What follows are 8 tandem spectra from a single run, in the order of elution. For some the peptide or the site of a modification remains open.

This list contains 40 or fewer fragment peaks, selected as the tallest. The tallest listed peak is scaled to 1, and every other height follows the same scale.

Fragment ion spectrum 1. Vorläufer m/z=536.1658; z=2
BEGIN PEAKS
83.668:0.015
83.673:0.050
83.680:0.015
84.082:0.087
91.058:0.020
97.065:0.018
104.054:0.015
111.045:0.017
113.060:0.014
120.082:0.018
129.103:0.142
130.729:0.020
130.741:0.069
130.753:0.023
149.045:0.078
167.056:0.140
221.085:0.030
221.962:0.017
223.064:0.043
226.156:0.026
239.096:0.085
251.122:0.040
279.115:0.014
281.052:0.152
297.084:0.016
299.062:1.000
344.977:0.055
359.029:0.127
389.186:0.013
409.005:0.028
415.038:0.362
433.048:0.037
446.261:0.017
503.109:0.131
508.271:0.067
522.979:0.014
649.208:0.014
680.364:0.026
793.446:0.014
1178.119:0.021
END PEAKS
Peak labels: -
Proposed peptide: no confident match

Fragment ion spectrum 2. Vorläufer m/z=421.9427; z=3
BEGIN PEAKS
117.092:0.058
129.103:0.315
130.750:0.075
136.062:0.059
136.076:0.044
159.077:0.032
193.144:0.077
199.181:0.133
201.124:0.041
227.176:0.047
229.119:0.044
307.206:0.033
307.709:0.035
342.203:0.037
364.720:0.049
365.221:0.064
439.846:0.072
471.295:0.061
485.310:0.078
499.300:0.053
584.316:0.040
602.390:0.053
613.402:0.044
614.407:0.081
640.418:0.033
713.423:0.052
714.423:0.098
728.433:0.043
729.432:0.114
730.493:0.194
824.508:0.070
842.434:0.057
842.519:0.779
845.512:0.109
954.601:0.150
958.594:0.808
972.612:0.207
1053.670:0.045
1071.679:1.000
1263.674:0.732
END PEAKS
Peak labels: -
Proposed peptide: no peptide assigned

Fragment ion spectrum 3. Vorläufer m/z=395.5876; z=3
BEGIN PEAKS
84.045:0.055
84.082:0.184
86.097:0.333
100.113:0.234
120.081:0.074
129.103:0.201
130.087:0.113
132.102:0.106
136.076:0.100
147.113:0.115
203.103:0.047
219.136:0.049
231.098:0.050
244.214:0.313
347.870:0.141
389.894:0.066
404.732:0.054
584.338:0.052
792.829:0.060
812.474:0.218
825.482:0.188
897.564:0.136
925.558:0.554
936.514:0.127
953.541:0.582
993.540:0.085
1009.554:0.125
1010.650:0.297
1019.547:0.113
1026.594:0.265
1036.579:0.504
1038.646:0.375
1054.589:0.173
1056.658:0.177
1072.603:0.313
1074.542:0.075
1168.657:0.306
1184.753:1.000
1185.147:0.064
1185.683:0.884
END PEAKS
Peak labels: imm. E-H2O (84.045), imm. K-NH3 (84.082), imm. L/I (86.097), y1-H2O (129.103), y1-NH3 (130.087), y1 (147.113), b6 (812.474), a7 (897.564), b7 (925.558), a8 (1010.650), b8 (1038.646), y8 (1056.658), precursor (1184.753)
Proposed peptide: KRLREELLK, very weak, 35% or KRLREEILK, very weak, 35%

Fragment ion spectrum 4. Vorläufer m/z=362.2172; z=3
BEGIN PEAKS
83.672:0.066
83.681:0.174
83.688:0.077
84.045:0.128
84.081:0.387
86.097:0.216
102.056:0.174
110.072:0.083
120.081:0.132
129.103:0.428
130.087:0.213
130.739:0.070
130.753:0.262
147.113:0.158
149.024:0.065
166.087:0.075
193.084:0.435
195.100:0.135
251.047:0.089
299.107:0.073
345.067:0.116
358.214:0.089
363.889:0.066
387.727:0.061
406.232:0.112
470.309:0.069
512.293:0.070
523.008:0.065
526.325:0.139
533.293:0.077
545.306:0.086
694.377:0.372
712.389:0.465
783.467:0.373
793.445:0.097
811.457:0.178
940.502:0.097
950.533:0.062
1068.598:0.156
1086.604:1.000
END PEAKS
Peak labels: -
Proposed peptide: no confident match
Seems to contain ions of: HRFLGTVEK [z=3] - y1 (147.113), y5 (533.293), b6 (712.389), y7 (793.445), b7 (811.457), b8 (940.502)

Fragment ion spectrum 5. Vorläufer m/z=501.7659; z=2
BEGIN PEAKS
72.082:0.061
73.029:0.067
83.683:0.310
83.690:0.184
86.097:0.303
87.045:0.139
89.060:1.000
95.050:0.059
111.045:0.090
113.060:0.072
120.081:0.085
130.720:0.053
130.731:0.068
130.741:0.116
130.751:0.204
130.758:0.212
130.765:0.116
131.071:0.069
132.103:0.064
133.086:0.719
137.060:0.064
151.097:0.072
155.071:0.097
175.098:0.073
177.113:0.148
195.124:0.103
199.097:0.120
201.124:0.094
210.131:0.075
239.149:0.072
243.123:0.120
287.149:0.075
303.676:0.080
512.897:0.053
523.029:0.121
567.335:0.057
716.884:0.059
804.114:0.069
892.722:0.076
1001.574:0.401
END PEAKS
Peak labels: -
Proposed peptide: unknown

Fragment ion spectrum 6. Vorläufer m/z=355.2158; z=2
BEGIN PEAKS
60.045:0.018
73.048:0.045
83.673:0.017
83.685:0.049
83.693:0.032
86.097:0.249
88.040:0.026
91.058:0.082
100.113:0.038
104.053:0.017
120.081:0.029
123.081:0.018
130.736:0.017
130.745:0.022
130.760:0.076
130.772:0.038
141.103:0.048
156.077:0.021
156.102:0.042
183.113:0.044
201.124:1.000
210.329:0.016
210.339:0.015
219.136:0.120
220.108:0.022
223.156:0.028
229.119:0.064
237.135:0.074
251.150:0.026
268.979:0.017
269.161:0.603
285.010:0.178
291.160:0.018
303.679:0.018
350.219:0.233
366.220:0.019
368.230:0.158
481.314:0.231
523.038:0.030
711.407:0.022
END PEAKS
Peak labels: -
Proposed peptide: unassigned

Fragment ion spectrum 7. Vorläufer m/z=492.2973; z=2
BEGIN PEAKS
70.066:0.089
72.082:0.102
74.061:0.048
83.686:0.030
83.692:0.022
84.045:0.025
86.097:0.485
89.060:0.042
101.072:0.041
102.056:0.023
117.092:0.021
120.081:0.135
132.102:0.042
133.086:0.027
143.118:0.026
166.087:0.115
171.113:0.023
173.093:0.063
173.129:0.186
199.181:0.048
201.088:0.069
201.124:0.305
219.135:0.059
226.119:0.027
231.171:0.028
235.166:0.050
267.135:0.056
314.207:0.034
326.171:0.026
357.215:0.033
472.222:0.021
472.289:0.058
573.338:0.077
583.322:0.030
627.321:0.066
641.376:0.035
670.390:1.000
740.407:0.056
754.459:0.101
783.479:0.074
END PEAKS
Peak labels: -
Proposed peptide: unidentified

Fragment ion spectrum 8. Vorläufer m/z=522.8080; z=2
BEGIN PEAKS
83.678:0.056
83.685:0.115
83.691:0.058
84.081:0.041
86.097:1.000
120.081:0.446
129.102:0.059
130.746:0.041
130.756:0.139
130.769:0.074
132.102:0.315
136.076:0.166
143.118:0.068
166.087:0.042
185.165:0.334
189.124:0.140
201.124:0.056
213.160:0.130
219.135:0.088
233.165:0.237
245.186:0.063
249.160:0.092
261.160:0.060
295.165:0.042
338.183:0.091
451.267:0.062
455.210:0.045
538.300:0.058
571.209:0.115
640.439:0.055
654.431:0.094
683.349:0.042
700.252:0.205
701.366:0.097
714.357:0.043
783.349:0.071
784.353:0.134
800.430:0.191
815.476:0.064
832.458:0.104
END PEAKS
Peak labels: -
Proposed peptide: unassigned

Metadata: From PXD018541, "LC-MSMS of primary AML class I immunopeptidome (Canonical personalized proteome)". Sampled organism(s): Homo sapiens. About 98 million thawed leukemic blasts were snap-frozen. MHC class I peptides were immunopurified and analysed by label-free LC-MS/MS on a Q Exactive HF, mostly in two technical replicates per sample. Sample conditions: material: xenograft tumor from NSG mouse; clinical group: acute myeloid leukemia; extract: MHC class I peptides. The workflow contained no protease digestion step. Instrument used: Q Exactive HF.